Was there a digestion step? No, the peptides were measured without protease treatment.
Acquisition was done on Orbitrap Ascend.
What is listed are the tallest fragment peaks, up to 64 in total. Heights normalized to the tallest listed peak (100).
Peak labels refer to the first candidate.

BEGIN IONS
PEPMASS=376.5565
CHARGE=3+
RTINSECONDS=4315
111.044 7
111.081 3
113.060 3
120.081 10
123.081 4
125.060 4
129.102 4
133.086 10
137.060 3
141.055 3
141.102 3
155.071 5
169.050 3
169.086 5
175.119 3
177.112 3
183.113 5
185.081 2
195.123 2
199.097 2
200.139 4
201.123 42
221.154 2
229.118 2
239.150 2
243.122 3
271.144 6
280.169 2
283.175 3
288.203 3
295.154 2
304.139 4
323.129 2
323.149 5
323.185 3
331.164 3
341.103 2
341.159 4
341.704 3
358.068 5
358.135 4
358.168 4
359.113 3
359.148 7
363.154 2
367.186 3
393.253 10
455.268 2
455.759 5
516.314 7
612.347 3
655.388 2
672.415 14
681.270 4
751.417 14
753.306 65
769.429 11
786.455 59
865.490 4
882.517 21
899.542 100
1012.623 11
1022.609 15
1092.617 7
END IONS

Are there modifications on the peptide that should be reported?
Nope.

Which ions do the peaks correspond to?
ion	m/z
a2	201.12
b2	229.12
y2	288.20
y6^2	393.25
y4	516.31
b5	612.35
y5-NH3	655.39
y5	672.42
y7-NH3	882.52
y7	899.54
y8	1012.62

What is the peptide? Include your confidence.
DLNIRVERL [99%]

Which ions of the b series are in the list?
b2 and b5.

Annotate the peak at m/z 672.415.
m/z: 672.415 | Ion: y5 | Description: the last 5 residues (RVERL), charge 1+

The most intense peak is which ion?
Peak at m/z 899.542, assigned y7: the last 7 residues (NIRVERL), charge 1+.